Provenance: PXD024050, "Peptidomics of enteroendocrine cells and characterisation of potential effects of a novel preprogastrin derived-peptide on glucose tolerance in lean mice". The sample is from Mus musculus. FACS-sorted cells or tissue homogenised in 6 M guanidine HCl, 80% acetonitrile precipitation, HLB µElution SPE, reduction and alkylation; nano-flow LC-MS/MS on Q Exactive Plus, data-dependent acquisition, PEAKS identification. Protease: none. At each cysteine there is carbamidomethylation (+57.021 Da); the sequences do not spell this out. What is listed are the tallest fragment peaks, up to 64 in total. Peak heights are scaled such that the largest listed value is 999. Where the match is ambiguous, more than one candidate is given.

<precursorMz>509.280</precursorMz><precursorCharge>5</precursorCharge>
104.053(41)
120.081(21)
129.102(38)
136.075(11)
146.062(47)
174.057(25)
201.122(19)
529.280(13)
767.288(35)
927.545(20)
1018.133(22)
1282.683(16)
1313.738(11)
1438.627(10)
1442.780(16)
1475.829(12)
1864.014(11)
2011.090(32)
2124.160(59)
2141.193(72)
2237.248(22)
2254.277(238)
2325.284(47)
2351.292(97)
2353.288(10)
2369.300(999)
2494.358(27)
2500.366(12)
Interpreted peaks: 927.545 [y7]; 1282.683 [y10 +PEE]; 2141.193 [y17]; 2254.277 [y18 +L]; 2369.300 [y19 +D]; 174.057 [b1 +[Acetyl]-M]; 1864.014 [y15-17]; 2011.090 [y16-17]; 2124.160 [y17-17]; 2237.248 [y18-17]; 2351.292 [y19-18]; 146.062 [a1]; 104.053 [Imm-M]; 120.081 [Imm-F]
Shortlist:
1) [Acetyl]-MDLLFGRRKTPEELLRQNQR (90%)
Calculated mass: 2541.3598 Da
Matched intensity: 86%
Bonds covered: 5 of 19
Species: Mus musculus